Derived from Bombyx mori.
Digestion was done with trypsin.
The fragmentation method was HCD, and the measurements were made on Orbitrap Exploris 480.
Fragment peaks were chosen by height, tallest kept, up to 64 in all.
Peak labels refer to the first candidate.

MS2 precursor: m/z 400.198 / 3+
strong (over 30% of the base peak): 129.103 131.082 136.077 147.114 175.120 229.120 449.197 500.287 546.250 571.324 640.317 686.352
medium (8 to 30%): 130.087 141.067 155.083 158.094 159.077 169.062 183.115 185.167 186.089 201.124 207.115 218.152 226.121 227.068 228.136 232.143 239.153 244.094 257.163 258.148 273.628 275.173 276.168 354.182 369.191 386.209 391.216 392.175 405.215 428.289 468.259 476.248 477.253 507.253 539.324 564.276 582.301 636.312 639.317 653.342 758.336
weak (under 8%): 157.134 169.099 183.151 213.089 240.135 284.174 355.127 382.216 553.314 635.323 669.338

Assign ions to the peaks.
175.120 -> y1, 232.143 -> y2, 449.197 -> y4, 546.250 -> y5, 273.628 -> y5²⁺, 758.336 -> y7, 507.253 -> y9²⁺, 564.276 -> y10²⁺, 186.089 -> b2, 653.342 -> b6, 169.062 -> b2-NH3, 635.323 -> b6-H2O, 636.312 -> b6-NH3, 158.094 -> a2, 257.163 -> a3, 369.191 -> internal RPD, 468.259 -> internal VRPD

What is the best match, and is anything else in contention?
ANVRPDPNCGR
Confidence in the match: 99%
Next best: none close

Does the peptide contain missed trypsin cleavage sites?
No missed cleavages.

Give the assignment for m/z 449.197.
That's y4 at m/z 449.197, in other words the last 4 residues (NCGR), charge 1+.